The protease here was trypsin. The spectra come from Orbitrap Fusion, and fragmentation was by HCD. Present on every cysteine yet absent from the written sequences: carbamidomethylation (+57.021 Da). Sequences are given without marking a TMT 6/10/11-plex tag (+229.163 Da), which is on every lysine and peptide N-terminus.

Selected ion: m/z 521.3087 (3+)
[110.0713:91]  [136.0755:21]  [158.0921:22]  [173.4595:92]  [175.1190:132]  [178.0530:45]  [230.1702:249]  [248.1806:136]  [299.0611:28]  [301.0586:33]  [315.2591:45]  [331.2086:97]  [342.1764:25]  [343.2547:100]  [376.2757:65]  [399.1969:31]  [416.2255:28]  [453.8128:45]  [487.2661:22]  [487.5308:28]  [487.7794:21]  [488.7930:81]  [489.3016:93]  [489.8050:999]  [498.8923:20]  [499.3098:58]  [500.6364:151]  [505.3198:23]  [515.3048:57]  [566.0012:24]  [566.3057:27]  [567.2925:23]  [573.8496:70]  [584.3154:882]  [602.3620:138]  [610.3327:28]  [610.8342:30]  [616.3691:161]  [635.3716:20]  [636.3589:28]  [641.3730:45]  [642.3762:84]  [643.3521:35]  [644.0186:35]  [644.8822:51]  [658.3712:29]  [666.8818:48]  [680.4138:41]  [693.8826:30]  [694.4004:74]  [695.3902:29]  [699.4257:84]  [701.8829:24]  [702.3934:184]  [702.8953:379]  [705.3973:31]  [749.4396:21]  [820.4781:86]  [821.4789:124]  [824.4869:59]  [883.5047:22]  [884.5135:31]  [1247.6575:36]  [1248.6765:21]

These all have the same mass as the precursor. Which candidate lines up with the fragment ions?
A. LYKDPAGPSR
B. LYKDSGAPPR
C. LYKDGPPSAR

Option A. Compare the matched b and y ions: 10 for A, 6 for B and 6 for C.

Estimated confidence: very strong
Annotation:
136.0755 → imm Y
158.0921 → y1-NH3
175.1190 → y1
230.1702 → cleaved tag
315.2591 → a1
342.1764 → y3-NH3
343.2547 → b1
399.1969 → y4-NH3
416.2255 → y4
487.2661 → y5
489.8050 → b4^2+
515.3048 → precursor-H2O^3+
566.3057 → y6-H2O
567.2925 → y6-NH3
573.8496 → b6^2+
584.3154 → y6
602.3620 → b7^2+
610.3327 → y9^2+
610.8342 → y9^2+ iso1
636.3589 → int. YKD
642.3762 → b8-NH3^2+
694.4004 → b9^2+